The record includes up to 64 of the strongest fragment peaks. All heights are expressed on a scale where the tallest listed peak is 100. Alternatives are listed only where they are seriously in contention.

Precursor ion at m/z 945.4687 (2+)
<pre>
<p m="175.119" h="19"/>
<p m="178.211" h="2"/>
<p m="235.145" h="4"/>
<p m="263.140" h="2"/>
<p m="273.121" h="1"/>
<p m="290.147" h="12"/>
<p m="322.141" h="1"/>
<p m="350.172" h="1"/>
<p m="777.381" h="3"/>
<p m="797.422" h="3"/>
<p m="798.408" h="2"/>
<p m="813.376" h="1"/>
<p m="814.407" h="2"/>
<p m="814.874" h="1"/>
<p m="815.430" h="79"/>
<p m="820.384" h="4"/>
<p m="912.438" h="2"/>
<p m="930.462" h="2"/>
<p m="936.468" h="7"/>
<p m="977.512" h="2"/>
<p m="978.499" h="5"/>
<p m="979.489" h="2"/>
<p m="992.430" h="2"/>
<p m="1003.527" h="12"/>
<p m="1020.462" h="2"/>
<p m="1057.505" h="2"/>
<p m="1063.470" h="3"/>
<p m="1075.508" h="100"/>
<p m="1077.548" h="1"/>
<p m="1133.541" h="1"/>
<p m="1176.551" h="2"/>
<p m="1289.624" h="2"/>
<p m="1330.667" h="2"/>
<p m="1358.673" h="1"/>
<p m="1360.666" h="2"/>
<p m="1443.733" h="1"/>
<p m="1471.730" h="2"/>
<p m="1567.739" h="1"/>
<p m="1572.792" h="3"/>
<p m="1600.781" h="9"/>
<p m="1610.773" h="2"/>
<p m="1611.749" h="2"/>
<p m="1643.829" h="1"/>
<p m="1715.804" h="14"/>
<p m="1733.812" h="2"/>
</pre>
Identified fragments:
y1 175.119
y2 290.147
y7 815.430
y15^2 814.407
b2 263.140
b3 350.172
b10 1075.508
b13 1358.673
b14 1471.730
b15 1600.781
b16 1715.804
y2-NH3 273.121
y7-H2O 797.422
y7-NH3 798.408
y9-NH3 992.430
y10-NH3 1063.470
y11-NH3 1176.551
y12-NH3 1289.624
y13-NH3 1360.666
y15-NH3 1610.773
b10-H2O 1057.505
a2 235.145
a13 1330.667
a15 1572.792
precursor-H2O^2 936.468
internal SYA 322.141
Proposed peptide: YVSYALLAGDPSVLEDR with a sodium ion in place of a proton (+21.982 Da) (unlocalised)
P(correct): 0.40
Alternatives: other, 0.60
Neutral mass: 1888.923 Da

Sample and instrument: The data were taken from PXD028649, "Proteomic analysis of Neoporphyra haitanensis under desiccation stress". The specimen is from Pyropia haitanensis. Conditions of this sample: material: thalli; treatment: hydrated (control). The protein sample was treated with trypsin for digestion. The peptide ions were fragmented by HCD; the mass spectrometer was Orbitrap Fusion Lumos.